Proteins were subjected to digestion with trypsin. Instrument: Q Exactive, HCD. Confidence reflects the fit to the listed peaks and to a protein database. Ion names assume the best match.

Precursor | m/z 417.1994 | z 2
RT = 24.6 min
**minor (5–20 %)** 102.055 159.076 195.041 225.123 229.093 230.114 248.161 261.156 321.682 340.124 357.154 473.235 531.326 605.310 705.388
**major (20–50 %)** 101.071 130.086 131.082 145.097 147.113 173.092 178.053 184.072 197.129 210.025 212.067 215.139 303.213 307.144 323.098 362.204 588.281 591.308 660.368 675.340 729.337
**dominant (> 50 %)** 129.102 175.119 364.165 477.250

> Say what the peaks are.
147.113 (y1 +K); 307.144 (y2 +C(+57.02)); 364.165 (y3 +G); 477.250 (y4 +I); 605.310 (y5 +Q); 229.093 (b2 +NN); 357.154 (b3 +Q); 129.102 (y1-H2O); 130.086 (y1-NH3); 588.281 (y5-NH3); 212.067 (b2-NH3); 340.124 (b3-NH3); 101.071 (imm Q)

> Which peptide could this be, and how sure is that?
- NNQIGC(+57.02)K, 99%

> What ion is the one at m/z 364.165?
Identity of m/z 364.165: y3 - the last 3 residues (GCK), charge 1+.

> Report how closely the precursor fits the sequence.
Computed m/z 417.2003, giving -2.3 ppm error.

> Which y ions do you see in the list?
y1, y2, y3, y4 and y5.